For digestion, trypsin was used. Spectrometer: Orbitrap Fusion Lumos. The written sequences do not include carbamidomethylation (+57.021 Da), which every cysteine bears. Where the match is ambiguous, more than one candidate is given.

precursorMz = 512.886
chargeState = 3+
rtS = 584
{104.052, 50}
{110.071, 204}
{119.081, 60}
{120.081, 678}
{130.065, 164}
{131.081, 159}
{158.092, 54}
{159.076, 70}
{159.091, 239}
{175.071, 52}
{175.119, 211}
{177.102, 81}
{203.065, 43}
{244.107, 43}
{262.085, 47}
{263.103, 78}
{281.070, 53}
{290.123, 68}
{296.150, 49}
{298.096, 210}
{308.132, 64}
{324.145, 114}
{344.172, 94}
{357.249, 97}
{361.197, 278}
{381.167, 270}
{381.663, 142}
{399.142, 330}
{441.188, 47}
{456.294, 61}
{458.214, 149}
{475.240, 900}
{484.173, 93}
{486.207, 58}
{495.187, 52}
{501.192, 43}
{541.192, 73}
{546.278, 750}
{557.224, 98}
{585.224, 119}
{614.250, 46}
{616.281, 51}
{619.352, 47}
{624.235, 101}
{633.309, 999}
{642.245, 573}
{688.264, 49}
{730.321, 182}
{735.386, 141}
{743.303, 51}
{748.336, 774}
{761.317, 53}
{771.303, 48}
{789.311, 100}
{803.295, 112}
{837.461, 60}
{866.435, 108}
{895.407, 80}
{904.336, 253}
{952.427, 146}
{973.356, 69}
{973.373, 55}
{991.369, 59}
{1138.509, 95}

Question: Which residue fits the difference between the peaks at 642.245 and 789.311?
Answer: The gap is 147.066, which matches phenylalanine (F), residue mass 147.068.

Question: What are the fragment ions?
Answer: 175.12: y1, 361.20: y2, 475.24: y3, 546.28: y4, 633.31: y5, 748.34: y6, 895.41: y7, 952.43: y8, 1138.51: y9, 262.09: b2, 399.14: b3, 585.22: b4, 642.25: b5, 789.31: b6, 904.34: b7, 991.37: b8, 158.09: y1-NH3, 344.17: y2-NH3, 458.21: y3-NH3, 616.28: y5-NH3, 730.32: y6-H2O, 624.24: b5-H2O, 771.30: b6-H2O, 973.36: b8-H2O, 557.22: a4, 614.25: a5, 761.32: a6, 131.08: internal-SA-CO, 159.08: internal-SA, 175.07: internal-DS-CO, 203.07: internal-DS, 244.11: internal-WG, 263.10: internal-FD, 296.15: internal-HW-CO, 298.10: internal-CH, 324.15: internal-HW, 381.17: internal-HWG, 484.17: internal-CHW, 541.19: internal-CHWG, 110.07: imm. H, 120.08: imm. F, 159.09: imm. W

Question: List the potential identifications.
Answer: TCHWGFDSANWR
Chance of being right: 0.99